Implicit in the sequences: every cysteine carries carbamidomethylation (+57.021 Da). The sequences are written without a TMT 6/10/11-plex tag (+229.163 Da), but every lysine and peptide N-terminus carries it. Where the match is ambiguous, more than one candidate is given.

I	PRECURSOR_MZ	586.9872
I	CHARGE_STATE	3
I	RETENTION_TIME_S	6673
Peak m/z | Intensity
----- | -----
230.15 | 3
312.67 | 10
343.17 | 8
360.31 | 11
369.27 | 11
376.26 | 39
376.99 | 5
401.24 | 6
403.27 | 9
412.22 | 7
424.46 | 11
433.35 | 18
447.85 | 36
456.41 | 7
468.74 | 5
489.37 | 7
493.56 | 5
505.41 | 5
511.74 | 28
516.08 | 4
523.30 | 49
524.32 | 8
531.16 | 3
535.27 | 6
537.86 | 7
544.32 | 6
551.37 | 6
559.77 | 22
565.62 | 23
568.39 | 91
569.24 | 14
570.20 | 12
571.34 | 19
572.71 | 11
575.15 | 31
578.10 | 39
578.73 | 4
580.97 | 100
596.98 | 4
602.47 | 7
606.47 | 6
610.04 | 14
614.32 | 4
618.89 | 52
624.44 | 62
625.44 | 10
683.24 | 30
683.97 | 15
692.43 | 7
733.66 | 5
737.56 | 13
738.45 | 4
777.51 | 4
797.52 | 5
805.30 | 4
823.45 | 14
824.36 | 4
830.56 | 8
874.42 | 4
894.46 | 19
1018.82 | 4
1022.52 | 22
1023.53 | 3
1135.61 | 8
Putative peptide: DFPSFAQLTM[Oxidation]K
Match confidence: secure
Modified residues: oxidation on M10
Elemental formula: C75[13C]8H129N15[15N]2O22S
Theoretical neutral mass: 1757.9428 Da
Error: -1.7 ppm
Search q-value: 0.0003
Source protein: Diphosphomevalonate decarboxylase (MVD, P53602)
Neutral mass: 1757.940 Da
Residues whose order the peaks leave open: D1-F5
Fragment assignments: 580.97 precursor-H2O+++ | 568.39 b8++ | 624.44 y3 | 618.89 b9++ | 523.30 y2 | 376.26 y1 | 447.85 b6++ | 511.74 b7++ | 1022.52 b7 | 559.77 b8-H2O++ or b8-NH3++ | 571.34 b3-H2O | 894.46 b6 | 433.35 y5++ | 823.45 b5 | 610.04 b9-H2O++ | 737.56 y4 | 424.46 y5-H2O++ | 369.27 y4++ | 625.44 y3 13C | 312.67 y3++ | 403.27 b5-H2O++ | 524.32 y2 13C | 1135.61 b8 | 692.43 b10++ | 412.22 b5++ | 468.74 y6++ | 824.36 b5 13C | 738.45 y4 13C | 1023.53 b7 13C

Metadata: Source organism: Homo sapiens. Sample conditions: fraction: 2. Proteolysis was carried out with trypsin. The fragmentation method was CID, and the measurements were made on Orbitrap Fusion Lumos. MS2 resolution: low (0.5 m/z tolerance).